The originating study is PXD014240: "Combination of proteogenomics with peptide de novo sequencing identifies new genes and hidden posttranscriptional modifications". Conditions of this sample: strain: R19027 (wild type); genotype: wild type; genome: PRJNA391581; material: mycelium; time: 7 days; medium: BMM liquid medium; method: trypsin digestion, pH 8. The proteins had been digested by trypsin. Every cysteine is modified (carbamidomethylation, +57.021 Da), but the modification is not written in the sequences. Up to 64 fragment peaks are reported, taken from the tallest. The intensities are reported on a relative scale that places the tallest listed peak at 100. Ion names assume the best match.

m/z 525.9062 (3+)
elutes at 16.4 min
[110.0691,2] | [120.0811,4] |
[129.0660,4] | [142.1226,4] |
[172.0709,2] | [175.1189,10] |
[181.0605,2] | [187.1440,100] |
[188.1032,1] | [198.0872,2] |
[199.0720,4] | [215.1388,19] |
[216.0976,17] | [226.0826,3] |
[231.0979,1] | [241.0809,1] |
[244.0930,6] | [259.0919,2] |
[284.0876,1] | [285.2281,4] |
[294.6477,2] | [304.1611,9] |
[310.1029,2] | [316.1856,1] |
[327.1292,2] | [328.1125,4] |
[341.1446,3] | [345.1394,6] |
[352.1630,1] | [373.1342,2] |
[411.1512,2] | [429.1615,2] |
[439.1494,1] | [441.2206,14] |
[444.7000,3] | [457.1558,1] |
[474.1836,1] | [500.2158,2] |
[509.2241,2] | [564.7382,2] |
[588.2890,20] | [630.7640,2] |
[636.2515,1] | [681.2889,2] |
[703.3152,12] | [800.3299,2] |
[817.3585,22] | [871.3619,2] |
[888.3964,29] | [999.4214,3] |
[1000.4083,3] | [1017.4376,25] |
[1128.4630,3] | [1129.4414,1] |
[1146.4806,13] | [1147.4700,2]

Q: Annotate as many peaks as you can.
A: 187.1440 = a2; 888.3964 = y7; 1017.4376 = y8; 817.3585 = y6; 588.2890 = y4; 215.1388 = b2; 216.0976 = int TN; 441.2206 = y3; 1146.4806 = y9; 703.3152 = y5; 175.1189 = y1; 304.1611 = y2; 244.0930 = int NE; 345.1394 = int TNE; 120.0811 = immonium F; 999.4214 = y8-H2O; 1000.4083 = y8-NH3; 226.0826 = int NE-H2O; 444.7000 = y7^2; 1128.4630 = y9-H2O; 564.7382 = y9-H2O^2; 110.0691 = immonium H; 373.1342 = int NEE; 259.0919 = int EE; 871.3619 = y7-NH3; 800.3299 = y6-NH3; 198.0872 = int TN-H2O; 681.2889 = y11^2; 630.7640 = y10^2; 500.2158 = y8-H2O^2; 294.6477 = y4^2; 509.2241 = y8^2; 327.1292 = int TNE-H2O; 474.1836 = int TNEE; 188.1032 = int TN-CO; 316.1856 = b3; 352.1630 = y5^2; 231.0979 = int EE-CO; 241.0809 = int EE-H2O

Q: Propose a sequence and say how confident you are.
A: TLTNEEANDFHER
Confidence: confident

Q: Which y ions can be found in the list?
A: y1, y2, y3, y4, y5, y6, y7, y8, y9, y10 and y11.

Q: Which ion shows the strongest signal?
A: m/z 187.1440, ion a2, the first 2 residues (TL), charge 1+, minus CO.

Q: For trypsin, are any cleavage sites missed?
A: There are none.

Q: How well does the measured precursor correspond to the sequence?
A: With a calculated m/z of 525.9060, the error comes to +0.4 ppm.